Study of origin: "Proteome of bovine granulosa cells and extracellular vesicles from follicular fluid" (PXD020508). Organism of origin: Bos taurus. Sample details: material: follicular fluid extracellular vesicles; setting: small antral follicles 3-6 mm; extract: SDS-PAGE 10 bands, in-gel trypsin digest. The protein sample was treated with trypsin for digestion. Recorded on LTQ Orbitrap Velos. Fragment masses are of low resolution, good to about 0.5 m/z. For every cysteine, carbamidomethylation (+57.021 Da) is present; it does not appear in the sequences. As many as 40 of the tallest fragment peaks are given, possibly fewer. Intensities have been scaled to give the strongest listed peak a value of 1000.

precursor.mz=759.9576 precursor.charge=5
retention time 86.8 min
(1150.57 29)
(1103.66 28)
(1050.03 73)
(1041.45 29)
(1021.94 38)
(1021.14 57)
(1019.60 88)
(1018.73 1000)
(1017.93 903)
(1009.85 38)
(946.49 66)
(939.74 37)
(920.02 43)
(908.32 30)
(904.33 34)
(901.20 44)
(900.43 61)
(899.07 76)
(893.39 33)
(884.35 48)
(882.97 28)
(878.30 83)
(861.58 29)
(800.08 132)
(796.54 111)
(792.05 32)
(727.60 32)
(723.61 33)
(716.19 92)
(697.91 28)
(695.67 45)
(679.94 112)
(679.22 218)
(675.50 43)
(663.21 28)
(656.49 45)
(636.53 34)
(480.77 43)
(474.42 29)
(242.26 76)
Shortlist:
1) DFGHIQYVAAYRVAYGDDGVTWTEYKDPGASESK (0.90)
Chemical formula: C171H243N43O56
Error: +0.7 ppm
Backbone bonds with an ion: 5 of 33
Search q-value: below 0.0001
Taxon: Bos taurus
Explained peaks: y(14)²⁺ 800.08; b(14)²⁺ 796.54; b(15)²⁺ or y(16)²⁺ 878.30; b(19)²⁺ 1050.03; y(9)-H2O 900.43; b(8)²⁺ 480.77; b(7) 861.58